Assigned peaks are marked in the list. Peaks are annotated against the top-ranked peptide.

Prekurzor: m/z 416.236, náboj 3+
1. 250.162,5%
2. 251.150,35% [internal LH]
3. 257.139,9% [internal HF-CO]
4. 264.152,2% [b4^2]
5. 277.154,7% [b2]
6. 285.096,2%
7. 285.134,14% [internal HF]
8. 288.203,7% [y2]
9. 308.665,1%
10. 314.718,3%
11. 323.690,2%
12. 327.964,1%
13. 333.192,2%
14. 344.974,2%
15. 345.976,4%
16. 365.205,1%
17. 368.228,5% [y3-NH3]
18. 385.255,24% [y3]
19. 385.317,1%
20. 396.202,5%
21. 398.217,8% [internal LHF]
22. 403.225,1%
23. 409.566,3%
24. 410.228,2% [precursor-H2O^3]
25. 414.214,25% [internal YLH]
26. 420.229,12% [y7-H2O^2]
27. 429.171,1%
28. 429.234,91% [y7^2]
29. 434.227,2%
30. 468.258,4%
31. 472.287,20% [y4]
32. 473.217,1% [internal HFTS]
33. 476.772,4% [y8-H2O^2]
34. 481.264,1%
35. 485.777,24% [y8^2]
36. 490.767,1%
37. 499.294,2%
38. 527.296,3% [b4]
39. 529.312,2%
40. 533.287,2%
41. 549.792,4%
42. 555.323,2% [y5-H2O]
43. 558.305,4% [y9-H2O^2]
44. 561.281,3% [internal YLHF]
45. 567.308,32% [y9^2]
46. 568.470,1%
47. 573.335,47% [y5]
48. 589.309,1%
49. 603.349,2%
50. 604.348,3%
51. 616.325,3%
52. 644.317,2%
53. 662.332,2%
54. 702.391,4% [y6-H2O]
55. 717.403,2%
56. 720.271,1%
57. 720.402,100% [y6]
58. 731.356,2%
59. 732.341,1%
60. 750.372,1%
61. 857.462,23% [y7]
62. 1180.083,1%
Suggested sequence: LYLHFTSPIR
Match confidence: firm, 99%
Explained intensity: 87%
Backbone bonds with an ion: 8 of 9
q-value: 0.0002
Protein match: exoribonuclease II (MXAN_0024, Q1DGB6)
Protein's organism: Myxococcus xanthus
Neutral mass: 1245.686 Da

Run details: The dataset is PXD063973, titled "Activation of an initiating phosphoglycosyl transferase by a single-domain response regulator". The sample analysed here came from Myxococcus xanthus DK 1622. Sample conditions: strain: DK1622 background; material: cells. Protein cleavage by trypsin. Measured on Orbitrap Exploris 480 (HCD).